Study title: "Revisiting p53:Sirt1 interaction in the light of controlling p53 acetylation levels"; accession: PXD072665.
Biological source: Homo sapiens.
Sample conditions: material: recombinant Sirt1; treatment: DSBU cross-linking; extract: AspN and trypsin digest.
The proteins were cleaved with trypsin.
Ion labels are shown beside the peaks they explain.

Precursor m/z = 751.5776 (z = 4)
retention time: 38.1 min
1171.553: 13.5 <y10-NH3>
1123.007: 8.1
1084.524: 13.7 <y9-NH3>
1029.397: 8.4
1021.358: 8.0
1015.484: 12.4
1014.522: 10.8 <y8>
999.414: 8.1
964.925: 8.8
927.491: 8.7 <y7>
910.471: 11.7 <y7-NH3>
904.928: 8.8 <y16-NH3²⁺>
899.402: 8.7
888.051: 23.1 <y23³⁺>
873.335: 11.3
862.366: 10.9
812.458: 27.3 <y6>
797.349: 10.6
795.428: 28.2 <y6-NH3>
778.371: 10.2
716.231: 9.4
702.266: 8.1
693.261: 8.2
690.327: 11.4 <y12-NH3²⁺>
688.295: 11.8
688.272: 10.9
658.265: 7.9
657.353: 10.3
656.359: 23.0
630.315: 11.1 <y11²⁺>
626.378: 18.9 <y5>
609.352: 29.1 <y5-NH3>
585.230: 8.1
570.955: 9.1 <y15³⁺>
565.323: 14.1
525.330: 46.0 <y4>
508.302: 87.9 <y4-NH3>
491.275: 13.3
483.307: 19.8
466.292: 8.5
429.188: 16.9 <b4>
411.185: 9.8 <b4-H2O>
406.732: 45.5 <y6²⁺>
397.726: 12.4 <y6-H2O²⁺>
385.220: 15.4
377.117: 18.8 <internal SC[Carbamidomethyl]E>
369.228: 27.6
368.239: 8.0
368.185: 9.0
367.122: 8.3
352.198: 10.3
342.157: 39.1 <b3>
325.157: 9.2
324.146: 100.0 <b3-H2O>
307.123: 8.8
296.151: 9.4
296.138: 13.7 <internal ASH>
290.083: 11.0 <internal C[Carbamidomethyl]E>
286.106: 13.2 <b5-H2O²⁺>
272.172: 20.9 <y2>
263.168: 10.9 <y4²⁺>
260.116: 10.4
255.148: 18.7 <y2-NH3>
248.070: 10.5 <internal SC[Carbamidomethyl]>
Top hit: GFHSC[Carbamidomethyl]ESDEEDRASHASSSDWTPRPR (90%)
Elemental formula: C122H179N41O47S
Error: +7.2 ppm
Cleavages seen: 10 of 25
Source protein: NAD-dependent protein deacetylase sirtuin-1 (SIRT1, Q96EB6)
Measured neutral mass: 3002.281 Da
Termini: one end was not made by the enzyme